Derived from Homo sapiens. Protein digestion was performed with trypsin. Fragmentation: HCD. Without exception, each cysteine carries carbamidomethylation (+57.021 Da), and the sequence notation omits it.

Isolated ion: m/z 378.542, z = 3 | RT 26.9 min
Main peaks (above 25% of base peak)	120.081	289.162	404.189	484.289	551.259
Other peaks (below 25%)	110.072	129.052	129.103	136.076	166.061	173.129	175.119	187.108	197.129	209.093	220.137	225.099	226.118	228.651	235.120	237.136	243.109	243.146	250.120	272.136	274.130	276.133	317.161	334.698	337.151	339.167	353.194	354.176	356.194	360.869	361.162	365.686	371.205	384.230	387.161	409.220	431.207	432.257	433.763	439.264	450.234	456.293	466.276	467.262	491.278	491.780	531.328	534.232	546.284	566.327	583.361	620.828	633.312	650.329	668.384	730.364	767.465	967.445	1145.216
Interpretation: KNQIVFDNR, probability 99%
Modified residues: none
Intensity explained: 63%
Bond coverage: 7 of 8
Protein match: Protein enabled homolog (ENAH, Q8N8S7)
Protein positions: 519-527
Precursor neutral mass: 1132.604 Da
Ions assigned: 120.08 is immonium F, 175.12 is y1, 226.12 is b2-NH3, 243.11 is internal NQ, 243.15 is b2, 272.14 is y2-NH3, 276.13 is y4++, 289.16 is y2, 353.19 is b3-H2O, 354.18 is b3-NH3, 356.19 is internal NQI, 371.21 is b3, 387.16 is y3-NH3, 404.19 is y3, 456.29 is a4, 466.28 is b4-H2O, 467.26 is b4-NH3, 484.29 is b4, 534.23 is y4-NH3, 551.26 is y4, 566.33 is b5-NH3, 583.36 is b5, 650.33 is y5